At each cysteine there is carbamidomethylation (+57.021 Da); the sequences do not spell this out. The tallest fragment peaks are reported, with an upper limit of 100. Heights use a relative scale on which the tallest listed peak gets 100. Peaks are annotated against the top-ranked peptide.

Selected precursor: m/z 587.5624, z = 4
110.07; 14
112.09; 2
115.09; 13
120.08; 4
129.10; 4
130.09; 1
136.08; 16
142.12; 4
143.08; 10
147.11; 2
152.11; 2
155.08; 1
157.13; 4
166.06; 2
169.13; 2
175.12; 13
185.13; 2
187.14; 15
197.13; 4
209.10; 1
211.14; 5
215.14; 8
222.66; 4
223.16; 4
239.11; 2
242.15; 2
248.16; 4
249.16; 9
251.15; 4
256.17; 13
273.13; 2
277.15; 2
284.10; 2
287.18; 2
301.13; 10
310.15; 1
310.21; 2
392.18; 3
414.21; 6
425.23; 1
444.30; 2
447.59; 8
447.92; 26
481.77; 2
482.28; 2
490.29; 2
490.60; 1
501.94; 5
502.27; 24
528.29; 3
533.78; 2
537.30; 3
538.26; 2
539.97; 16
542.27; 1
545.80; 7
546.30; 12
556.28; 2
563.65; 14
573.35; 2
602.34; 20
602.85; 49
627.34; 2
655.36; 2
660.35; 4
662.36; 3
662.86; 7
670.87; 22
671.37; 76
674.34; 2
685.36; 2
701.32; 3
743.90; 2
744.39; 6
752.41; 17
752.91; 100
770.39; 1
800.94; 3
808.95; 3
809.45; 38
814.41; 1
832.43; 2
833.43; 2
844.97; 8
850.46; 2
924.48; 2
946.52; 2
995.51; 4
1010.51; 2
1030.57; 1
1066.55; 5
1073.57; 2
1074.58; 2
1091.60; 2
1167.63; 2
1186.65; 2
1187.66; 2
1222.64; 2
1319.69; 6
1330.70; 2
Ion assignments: y1 at 147.11; y2 at 248.16; y4 at 490.29; y5 at 627.34; y7 at 809.45; y8 at 924.48; y9 at 995.51; y10 at 1066.55; y10²⁺ at 533.78; y12 at 1222.64; y13 at 1319.69; y13²⁺ at 660.35; y19²⁺ at 1010.51; b2 at 215.14; y1-H2O at 129.10; y1-NH3 at 130.09; b2-H2O at 197.13; b3-H2O at 310.21; a2 at 187.14; Imm-H at 110.07; Imm-Y at 136.08
Candidate: LTLYDIAHTPGVAADLS[Dehydrated]HIETK
Conf.: 60%
Other contenders: LTLYDIAHTPGVAAD[Dehydrated]LSHIETK (prob. 15%)
Neutral mass: 2346.220 Da

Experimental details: The sample is from Homo sapiens. The digesting enzyme was trypsin. MS2 spectra: HCD, acquired on Q Exactive.